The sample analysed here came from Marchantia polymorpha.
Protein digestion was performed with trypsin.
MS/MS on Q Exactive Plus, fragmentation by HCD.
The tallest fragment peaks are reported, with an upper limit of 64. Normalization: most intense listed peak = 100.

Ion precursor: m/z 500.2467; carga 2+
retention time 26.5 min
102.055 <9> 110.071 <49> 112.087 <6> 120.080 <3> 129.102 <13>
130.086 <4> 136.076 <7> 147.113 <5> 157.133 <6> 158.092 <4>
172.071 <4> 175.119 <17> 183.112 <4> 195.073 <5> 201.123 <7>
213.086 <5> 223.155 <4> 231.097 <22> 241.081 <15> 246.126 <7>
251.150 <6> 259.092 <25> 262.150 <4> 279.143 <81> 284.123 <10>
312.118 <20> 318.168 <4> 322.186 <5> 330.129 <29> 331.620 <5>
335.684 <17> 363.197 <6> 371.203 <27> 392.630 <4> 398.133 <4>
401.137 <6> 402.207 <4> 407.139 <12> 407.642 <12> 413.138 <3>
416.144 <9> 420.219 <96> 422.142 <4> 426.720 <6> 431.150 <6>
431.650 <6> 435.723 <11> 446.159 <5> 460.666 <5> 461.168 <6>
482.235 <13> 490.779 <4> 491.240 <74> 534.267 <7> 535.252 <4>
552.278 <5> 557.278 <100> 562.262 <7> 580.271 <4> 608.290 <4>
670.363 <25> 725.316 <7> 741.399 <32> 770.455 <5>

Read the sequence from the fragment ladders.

Taking the precursor at m/z 500.2467 with its charge of 2+, we get a neutral mass of 998.479 Da.

y ladder as read from the C-terminus, with water plus a proton (19.018) as the base:
y1 175.119: +156.101 = R
y2 262.150: +87.031 = S
y3 363.197: +101.047 = T
y4 420.219: +57.022 = G
y5 557.278: +137.059 = H
y6 670.363: +113.085 = L/I
y7 741.399: +71.036 = A
Intact peptide (MH+) less the final y ion: 258.09 = possibly E + E

b ladder as read from the N-terminus, with a proton (1.007) as the base:
b2 259.092: +258.085 = possibly E + E
b3 330.129: +71.037 = A
b5 580.271: +250.142 = possibly H + L/I (order not shown)

From these steps alone: (258.085 Da)ALHGTSR. L = Leu or Ile.

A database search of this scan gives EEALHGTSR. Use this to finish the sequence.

- EE: calculated 258.085, observed 258.085
Its calculated mass is 998.478 Da, and the precursor gives 998.479.

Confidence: 99%
Peak identities:
* 175.12 = y1
* 262.15 = y2
* 363.20 = y3
* 420.22 = y4
* 557.28 = y5
* 279.14 = y5^2
* 670.36 = y6
* 335.68 = y6^2
* 741.40 = y7
* 371.20 = y7^2
* 435.72 = y8^2
* 259.09 = b2
* 330.13 = b3
* 580.27 = b5
* 158.09 = y1-17
* 402.21 = y4-18
* 426.72 = y8-18^2
* 241.08 = b2-18
* 312.12 = b3-18
* 562.26 = b5-18
* 102.06 = a1
* 231.10 = a2
* 552.28 = a5
* 491.24 = precursor-18^2
* 223.16 = internal LH-28
* 251.15 = internal LH
* 322.19 = internal ALH
* 110.07 = immonium H
* 112.09 = immonium R-17